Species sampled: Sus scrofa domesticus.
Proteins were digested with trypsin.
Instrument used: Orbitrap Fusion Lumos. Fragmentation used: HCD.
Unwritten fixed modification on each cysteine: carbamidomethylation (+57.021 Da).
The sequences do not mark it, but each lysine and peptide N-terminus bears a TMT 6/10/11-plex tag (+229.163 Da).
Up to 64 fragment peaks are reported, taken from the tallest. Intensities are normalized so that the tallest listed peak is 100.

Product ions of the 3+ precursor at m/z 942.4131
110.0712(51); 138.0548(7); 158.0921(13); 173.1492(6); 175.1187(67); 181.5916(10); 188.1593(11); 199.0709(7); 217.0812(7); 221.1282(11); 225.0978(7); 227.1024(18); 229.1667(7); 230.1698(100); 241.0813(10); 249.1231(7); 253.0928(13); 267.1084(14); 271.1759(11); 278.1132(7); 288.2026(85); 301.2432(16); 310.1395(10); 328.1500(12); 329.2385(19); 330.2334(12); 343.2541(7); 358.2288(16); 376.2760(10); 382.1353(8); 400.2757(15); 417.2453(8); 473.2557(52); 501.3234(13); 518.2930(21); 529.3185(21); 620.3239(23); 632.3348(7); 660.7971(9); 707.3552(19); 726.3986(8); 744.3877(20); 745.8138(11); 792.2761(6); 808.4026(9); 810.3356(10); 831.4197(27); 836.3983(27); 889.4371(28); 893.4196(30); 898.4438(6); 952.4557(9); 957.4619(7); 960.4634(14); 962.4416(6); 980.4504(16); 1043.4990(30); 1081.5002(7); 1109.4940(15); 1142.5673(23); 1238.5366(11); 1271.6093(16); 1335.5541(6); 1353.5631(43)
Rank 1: QDFSEGSEEDHEVM[Oxidation]ESPETLER (95%)
Modified residues: oxidation on M14 | Monoisotopic mass: 2824.2184 Da | Precursor mass error: -0.3 ppm | Matched intensity: 70% | Cleavages seen: 18 of 21 | Observed mass: 2824.217 Da
Assigned peaks: 230.1698 [tag ion] | 175.1187 [y1] | 473.2557 [b2] | 110.0712 [Imm-H] | 1353.5631 [b10] | 893.4196 [b6] | 1043.4990 [y9-64] | 836.3983 [b5] | 831.4197 [y7] | 1142.5673 [y10-64] | 620.3239 [b3] | 518.2930 [y4] | 744.3877 [y6] | 707.3552 [b4] | 227.1024 [PE internal] | 358.2288 [b1] | 980.4504 [b7] | 1271.6093 [y11-64] | 1109.4940 [b8] | 267.1084 [HE internal] | 960.4634 [y8] | 158.0921 [y1-17] | 253.0928 [DH internal] | 328.1500 [PET internal] | 330.2334 [a1] | 745.8138 [b11(2+)] | 1238.5366 [b9] | 810.3356 [b12(2+)] | 310.1395 [PET-18 internal] | 952.4557 [a7] | 808.4026 [a5] | 382.1353 [EDH internal] | 417.2453 [y3] | 217.0812 [SE internal] | 225.0978 [DH-28 internal] | 1081.5002 [a8] | 199.0709 [SE-18 internal] | 1335.5541 [b10-18] | 962.4416 [b7-18]